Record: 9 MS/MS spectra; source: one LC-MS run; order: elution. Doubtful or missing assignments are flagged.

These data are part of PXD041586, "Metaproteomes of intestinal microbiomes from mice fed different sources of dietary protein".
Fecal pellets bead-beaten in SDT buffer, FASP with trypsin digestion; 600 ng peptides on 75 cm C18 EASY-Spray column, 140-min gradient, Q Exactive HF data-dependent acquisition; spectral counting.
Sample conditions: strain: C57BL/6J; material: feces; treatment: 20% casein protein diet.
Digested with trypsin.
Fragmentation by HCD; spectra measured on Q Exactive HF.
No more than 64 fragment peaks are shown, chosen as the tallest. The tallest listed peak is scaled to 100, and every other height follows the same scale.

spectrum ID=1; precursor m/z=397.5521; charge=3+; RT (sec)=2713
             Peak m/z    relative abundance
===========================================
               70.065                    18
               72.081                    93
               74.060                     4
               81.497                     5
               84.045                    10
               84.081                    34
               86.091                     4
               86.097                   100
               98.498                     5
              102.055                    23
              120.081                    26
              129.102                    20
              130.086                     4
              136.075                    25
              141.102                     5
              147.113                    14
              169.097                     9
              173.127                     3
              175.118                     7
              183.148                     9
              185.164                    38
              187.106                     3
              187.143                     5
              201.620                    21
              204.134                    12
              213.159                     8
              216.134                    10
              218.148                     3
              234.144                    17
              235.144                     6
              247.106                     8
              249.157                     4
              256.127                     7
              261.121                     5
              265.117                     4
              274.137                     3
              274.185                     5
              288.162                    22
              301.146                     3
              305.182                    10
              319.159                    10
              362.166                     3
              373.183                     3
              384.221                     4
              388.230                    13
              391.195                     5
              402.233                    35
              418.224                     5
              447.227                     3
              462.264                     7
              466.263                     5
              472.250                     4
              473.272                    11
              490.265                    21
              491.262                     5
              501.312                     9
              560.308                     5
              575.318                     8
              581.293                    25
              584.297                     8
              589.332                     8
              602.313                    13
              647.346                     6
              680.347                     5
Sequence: KSEKSTGAAPSK
Estimated probability: 70%
Next best: KSEKSTGAPASK - 20%
Two adjacent residues could be the other way round.
Fragment matches (top candidate):
* 147.113 = y1 +K
* 74.060 = y1++
* 234.144 = y2 +S
* 402.233 = y4 +AP
* 201.620 = y4++
* 216.134 = b2 +KS
* 473.272 = b4 +EK
* 560.308 = b5 +S
* 129.102 = y1-H2O
* 130.086 = y1-NH3
* 384.221 = y4-H2O
* 70.065 = immonium P
* 84.045 = immonium E-H2O
* 84.081 = immonium K-NH3
* 102.055 = immonium E

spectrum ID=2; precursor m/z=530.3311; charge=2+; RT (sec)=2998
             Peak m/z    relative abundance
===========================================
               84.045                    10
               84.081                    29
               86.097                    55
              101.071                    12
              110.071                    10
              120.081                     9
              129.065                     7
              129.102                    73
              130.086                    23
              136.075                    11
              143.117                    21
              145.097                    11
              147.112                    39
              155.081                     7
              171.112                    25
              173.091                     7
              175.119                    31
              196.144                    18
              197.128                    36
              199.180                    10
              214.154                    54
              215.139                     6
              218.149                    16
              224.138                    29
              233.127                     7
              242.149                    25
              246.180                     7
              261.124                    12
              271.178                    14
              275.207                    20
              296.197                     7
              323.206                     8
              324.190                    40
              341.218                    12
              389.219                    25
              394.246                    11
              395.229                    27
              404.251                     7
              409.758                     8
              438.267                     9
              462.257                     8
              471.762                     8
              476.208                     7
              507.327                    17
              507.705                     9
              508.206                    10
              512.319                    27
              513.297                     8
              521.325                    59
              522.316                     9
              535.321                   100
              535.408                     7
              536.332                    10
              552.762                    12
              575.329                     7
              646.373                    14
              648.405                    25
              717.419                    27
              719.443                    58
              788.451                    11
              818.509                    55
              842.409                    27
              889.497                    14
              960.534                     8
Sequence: QLVALPYKK
Estimated probability: 99%
Next best: none found
Fragment matches:
* 147.112 = y1 +K
* 275.207 = y2 +K
* 438.267 = y3 +Y
* 535.321 = y4 +P
* 648.405 = y5 +L
* 719.443 = y6 +A
* 818.509 = y7 +V
* 409.758 = y7++
* 242.149 = b2 +QL
* 341.218 = b3 +V
* 129.102 = y1-H2O
* 130.086 = y1-NH3
* 224.138 = b2-H2O
* 323.206 = b3-H2O
* 324.190 = b3-NH3
* 394.246 = b4-H2O
* 395.229 = b4-NH3
* 507.327 = b5-H2O
* 101.071 = a1
* 214.154 = a2
* 521.325 = precursor-H2O++
* 143.117 = int. VA-CO
* 171.112 = int. VA
* 233.127 = int. PY-CO
* 261.124 = int. PY
* 389.219 = int. PYK
* 84.045 = immonium Q-NH3
* 84.081 = immonium K-NH3
* 86.097 = immonium L/I
* 136.075 = immonium Y

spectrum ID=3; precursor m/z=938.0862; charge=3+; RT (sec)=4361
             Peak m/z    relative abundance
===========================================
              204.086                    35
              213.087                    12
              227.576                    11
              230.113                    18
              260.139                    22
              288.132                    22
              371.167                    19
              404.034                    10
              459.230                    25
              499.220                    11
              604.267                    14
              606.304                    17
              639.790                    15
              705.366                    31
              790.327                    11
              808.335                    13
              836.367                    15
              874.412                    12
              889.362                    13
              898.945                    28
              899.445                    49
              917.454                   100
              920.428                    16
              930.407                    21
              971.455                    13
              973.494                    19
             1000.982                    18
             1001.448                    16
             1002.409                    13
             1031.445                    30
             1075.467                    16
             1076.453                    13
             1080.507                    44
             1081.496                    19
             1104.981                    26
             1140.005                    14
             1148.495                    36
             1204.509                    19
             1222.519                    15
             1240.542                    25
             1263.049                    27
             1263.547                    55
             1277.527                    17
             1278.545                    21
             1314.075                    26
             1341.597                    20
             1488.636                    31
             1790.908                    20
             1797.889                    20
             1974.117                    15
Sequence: WTTQSFSDNEKFTC[Carbamidomethyl]YPDVGTATEK
Estimated probability: 90%
Next best: none found
Fragment matches:
* 606.304 = y6
* 705.366 = y7 +V
* 917.454 = y9 +PD
* 459.230 = y9++
* 1080.507 = y10 +Y
* 1240.542 = y11 +C[Carbamidomethyl]
* 1341.597 = y12 +T
* 1488.636 = y13 +F
* 930.407 = y16++ +NEK
* 1031.445 = y18++ +SD
* 1104.981 = y19++ +F
* 1148.495 = y20++ +S
* 1263.049 = y22++ +TQ
* 288.132 = b2 +WT
* 604.267 = b5 +TQS
* 899.445 = y9-H2O
* 1222.519 = y11-H2O
* 371.167 = b3-H2O
* 499.220 = b4-H2O
* 260.139 = a2
* 213.087 = int. PD
* 230.113 = int. TQ
* 1263.547 = y22++ isotope

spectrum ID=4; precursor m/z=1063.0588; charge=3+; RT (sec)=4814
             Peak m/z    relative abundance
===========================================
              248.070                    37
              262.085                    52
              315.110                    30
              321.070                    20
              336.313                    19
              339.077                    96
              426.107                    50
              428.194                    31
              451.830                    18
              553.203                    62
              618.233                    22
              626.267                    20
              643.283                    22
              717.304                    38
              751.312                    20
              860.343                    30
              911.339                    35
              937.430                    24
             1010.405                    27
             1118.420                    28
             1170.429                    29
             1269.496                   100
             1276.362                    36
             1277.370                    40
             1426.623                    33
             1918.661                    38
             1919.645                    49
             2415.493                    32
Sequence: TC[Carbamidomethyl]YQPTC[Carbamidomethyl]VC[Carbamidomethyl]VPGC[Carbamidomethyl]LSQGC[Carbamidomethyl]GSNC[Carbamidomethyl]SQSC[Carbamidomethyl]C[Carbamidomethyl]
Estimated probability: 90%
Next best: none found
Fragment matches:
* 339.077 = y2 +C[Carbamidomethyl]C[Carbamidomethyl]
* 426.107 = y3 +S
* 1276.362 = y11
* 1918.661 = y17
* 262.085 = b2 +TC[Carbamidomethyl]
* 553.203 = b4 +YQ
* 751.312 = b6 +PT
* 911.339 = b7 +C[Carbamidomethyl]
* 1010.405 = b8 +V
* 1170.429 = b9 +C[Carbamidomethyl]
* 1269.496 = b10 +V
* 248.070 = int. C[Carbamidomethyl]S
* 315.110 = int. PGC[Carbamidomethyl]
* 428.194 = int. PGC[Carbamidomethyl]L
* 618.233 = int. PTC[Carbamidomethyl]VC[Carbamidomethyl]
* 643.283 = int. PGC[Carbamidomethyl]LSQ
* 717.304 = int. PTC[Carbamidomethyl]VC[Carbamidomethyl]V
* 1277.370 = y11 isotope

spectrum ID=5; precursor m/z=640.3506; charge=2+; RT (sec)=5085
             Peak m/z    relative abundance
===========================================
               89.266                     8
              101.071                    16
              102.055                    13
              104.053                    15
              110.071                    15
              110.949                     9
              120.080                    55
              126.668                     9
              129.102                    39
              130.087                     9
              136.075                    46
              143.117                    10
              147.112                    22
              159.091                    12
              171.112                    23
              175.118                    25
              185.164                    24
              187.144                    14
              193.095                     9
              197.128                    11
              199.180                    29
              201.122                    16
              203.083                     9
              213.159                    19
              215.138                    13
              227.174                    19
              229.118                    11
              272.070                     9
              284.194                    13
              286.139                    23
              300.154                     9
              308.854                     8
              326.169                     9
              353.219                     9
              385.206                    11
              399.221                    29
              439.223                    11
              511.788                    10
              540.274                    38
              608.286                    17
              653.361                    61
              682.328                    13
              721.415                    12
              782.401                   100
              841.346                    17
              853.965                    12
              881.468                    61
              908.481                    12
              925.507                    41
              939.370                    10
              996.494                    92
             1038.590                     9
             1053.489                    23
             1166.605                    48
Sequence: LGLDVEITTYR
Estimated probability: 99%
Next best: none found
Fragment matches:
* 175.118 = y1 +R
* 439.223 = y3 +TY
* 540.274 = y4 +T
* 653.361 = y5 +I
* 782.401 = y6 +E
* 881.468 = y7 +V
* 996.494 = y8 +D
* 1166.605 = y10 +GL
* 171.112 = b2 +LG
* 284.194 = b3 +L
* 399.221 = b4 +D
* 143.117 = a2
* 187.144 = int. IT-CO
* 197.128 = int. IT-H2O
* 201.122 = int. LD-CO
* 215.138 = int. IT
* 229.118 = int. LD
* 286.139 = int. GLD
* 385.206 = int. GLDV
* 102.055 = immonium E
* 136.075 = immonium Y

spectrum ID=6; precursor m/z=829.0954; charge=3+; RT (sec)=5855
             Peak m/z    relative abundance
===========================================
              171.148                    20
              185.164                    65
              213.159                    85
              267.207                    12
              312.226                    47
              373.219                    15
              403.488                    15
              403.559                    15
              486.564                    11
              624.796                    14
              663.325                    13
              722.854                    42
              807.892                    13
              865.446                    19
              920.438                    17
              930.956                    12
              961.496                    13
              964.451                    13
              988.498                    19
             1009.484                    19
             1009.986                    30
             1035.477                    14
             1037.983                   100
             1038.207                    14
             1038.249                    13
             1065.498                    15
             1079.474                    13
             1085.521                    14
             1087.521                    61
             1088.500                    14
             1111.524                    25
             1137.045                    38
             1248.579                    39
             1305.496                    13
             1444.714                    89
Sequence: VIVVGC[Carbamidomethyl]ENGLPVHFDESFITPR
Estimated probability: 90%
Next best: none found
Fragment matches:
* 373.219 = y3 +TPR
* 964.451 = y8
* 1111.524 = y9 +F
* 1248.579 = y10 +H
* 624.796 = y10++
* 1444.714 = y12 +PV
* 722.854 = y12++
* 1009.484 = y17++
* 1037.983 = y18++ +G
* 1087.521 = y19++ +V
* 1137.045 = y20++ +V
* 213.159 = b2 +VI
* 312.226 = b3 +V
* 920.438 = y16-H2O++
* 185.164 = a2
* 1009.986 = y17++ isotope

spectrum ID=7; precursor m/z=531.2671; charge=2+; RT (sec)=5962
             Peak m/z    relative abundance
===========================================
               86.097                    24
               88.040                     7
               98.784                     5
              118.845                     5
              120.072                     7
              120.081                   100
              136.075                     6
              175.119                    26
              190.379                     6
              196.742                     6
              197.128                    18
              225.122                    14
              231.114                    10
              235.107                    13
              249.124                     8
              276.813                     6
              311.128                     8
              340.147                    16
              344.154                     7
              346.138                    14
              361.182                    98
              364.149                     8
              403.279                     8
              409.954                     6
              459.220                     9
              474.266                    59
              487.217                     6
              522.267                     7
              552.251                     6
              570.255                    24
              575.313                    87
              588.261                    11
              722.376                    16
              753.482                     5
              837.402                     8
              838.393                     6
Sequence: [Gln->pyro-Glu]-QLDFTIGER
Estimated probability: 99%
Next best: none found
Fragment matches:
* 175.119 = y1 +R
* 361.182 = y3 +GE
* 474.266 = y4 +I
* 575.313 = y5 +T
* 722.376 = y6 +F
* 837.402 = y7 +D
* 225.122 = b2 +[Gln->pyro-Glu]-QL
* 340.147 = b3 +D
* 487.217 = b4 +F
* 588.261 = b5 +T
* 344.154 = y3-NH3
* 570.255 = b5-H2O
* 197.128 = a2
* 459.220 = a4
* 522.267 = precursor-H2O++
* 231.114 = int. FT-H2O
* 249.124 = int. FT
* 346.138 = int. DFT-H2O
* 364.149 = int. DFT
* 86.097 = immonium L/I
* 88.040 = immonium D
* 120.081 = immonium F

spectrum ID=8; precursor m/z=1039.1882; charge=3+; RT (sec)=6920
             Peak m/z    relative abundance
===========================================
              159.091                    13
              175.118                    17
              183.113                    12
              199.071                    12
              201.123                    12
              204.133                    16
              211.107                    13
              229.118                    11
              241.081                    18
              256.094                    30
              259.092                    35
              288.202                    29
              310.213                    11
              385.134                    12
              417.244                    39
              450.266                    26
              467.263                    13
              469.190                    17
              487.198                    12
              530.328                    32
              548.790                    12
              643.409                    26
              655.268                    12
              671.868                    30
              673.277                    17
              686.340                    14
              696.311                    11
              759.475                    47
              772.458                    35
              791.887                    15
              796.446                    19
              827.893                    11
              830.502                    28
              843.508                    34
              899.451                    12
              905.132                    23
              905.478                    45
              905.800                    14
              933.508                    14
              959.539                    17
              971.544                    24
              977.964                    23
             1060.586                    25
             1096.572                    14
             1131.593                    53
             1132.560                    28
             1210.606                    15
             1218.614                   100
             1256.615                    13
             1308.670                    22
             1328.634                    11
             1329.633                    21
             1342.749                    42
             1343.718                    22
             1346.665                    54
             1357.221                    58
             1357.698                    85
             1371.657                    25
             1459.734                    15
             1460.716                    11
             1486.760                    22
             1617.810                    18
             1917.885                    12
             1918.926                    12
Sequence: GSEEPPVFLEIHYMGSPNATEAPLVFVGK
Estimated probability: 90%
Next best: none found
Fragment matches:
* 204.133 = y2 +GK
* 450.266 = y4 +FV
* 759.475 = y7 +PLV
* 830.502 = y8 +A
* 959.539 = y9 +E
* 1060.586 = y10 +T
* 1342.749 = y13 +PNA
* 671.868 = y13++
* 1486.760 = y15 +GS
* 1617.810 = y16 +M
* 1210.606 = y22++
* 1308.670 = y24++ +PV
* 1357.221 = y25++ +P
* 696.311 = b7
* 256.094 = b3-H2O
* 385.134 = b4-H2O

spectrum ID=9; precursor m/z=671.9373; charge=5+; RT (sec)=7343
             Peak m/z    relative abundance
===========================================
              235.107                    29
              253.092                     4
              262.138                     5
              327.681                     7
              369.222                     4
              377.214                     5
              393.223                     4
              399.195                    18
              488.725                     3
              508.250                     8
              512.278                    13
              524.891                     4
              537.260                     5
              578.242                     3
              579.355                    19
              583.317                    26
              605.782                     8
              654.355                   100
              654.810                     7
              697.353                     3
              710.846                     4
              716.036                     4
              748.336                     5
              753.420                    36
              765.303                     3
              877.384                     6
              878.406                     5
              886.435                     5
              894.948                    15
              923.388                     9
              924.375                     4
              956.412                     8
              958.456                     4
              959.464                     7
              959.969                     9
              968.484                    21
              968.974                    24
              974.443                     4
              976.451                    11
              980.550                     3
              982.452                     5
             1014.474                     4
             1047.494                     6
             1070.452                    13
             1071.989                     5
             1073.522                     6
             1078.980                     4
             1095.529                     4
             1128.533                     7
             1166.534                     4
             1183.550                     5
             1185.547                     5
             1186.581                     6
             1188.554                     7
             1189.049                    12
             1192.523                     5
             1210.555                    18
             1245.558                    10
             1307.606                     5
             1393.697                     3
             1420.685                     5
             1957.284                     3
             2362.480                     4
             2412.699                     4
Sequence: YAVEDFKEIDPIFGTMKDFENLVAAIHDK
Estimated probability: 99%
Next best: none found
Fragment matches:
* 262.138 = y2 +DK
* 399.195 = y3 +H
* 512.278 = y4 +I
* 583.317 = y5 +A
* 654.355 = y6 +A
* 327.681 = y6++
* 753.420 = y7 +V
* 377.214 = y7++
* 980.550 = y9 +NL
* 894.948 = y16++
* 968.484 = y17++ +F
* 716.036 = y19+++ +PI
* 235.107 = b2 +YA
* 578.242 = b5 +VED
* 982.452 = b8 +FKE
* 1095.529 = b9 +I
* 1210.555 = b10 +D
* 605.782 = b10++
* 1307.606 = b11 +P
* 1420.685 = b12 +I
* 710.846 = b12++
* 1188.554 = b20++
* 1245.558 = b21++ +N
* 886.435 = y16-NH3++
* 959.464 = y17-H2O++
* 959.969 = y17-NH3++
* 253.092 = int. HD
* 393.223 = int. AAIH
* 1189.049 = b20++ isotope